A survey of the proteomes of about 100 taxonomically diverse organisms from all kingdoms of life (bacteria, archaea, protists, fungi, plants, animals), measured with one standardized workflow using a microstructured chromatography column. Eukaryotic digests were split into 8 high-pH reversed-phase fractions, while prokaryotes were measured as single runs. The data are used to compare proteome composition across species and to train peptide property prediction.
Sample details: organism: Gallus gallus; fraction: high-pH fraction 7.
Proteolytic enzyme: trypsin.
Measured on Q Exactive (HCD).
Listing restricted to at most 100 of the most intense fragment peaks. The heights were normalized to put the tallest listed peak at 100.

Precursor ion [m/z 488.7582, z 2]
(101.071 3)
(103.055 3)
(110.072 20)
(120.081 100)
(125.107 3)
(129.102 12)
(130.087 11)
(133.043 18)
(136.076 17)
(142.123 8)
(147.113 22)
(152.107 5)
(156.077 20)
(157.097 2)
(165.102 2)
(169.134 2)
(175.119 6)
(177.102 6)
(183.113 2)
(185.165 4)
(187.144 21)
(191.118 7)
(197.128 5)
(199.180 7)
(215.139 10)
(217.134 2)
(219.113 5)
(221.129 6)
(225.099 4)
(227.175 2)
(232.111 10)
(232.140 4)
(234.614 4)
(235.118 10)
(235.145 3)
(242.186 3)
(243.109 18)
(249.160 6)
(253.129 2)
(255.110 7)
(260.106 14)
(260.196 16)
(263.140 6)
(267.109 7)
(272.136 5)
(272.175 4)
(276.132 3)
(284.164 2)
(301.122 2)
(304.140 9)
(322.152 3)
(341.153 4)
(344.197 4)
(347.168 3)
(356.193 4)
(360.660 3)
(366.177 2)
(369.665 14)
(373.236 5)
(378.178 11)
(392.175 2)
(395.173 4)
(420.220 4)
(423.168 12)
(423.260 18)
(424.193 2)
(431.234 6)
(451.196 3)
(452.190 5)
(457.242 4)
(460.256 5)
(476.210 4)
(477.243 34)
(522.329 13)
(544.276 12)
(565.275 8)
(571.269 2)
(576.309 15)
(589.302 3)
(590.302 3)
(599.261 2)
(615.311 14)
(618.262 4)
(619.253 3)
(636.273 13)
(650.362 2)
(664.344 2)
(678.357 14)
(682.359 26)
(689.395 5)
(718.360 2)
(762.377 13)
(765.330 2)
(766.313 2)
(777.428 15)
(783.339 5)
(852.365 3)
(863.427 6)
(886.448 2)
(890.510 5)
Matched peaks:
m/z 156.077: y1 +H
m/z 243.109: y2 +S
m/z 356.193: y3 +L
m/z 457.242: y4 +T
m/z 544.276: y5 +S
m/z 615.311: y6 +A
m/z 762.377: y7 +F
m/z 863.427: y8 +T
m/z 215.139: b2 +LT
m/z 225.099: y2-H2O
m/z 197.128: b2-H2O
m/z 344.197: b3-H2O
m/z 187.144: a2
m/z 110.072: H immonium
m/z 120.081: F immonium
Candidate: LTFASTLSH
Confidence: 99%
Mass error: -0.7 ppm
Bonds covered: 8 of 8
Peptide ends: one end was not made by the enzyme
Residues whose order the peaks leave open: none